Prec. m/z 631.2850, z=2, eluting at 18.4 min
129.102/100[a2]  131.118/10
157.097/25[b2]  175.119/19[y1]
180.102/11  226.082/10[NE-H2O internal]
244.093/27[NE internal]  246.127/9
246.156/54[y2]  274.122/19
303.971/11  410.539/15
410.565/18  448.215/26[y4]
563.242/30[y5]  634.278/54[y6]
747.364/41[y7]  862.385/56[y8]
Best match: GVNEDLADSDAR
Match confidence: very strong
Runners-up: n/a
Mods: none; Monoisotopic mass: 1260.5582 Da; Error: -2.2 ppm; Matched intensity: 83%; Cleavages seen: 8 of 11; Peptide ends: one end was not made by the enzyme; Stretches of unproven order: G1-V2, N3-E4, S9-D10

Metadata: Biological source: Homo sapiens. Experimental condition: material: neutrophil extracellular trap proteins (nuclease-released); treatment: PMA (phorbol 12-myristate 13-acetate); dose: 50 nM; time: 4 h stimulation; medium: RPMI 1640 with 2% human AB serum. Peptides were produced with trypsin as the protease. Run on Q Exactive.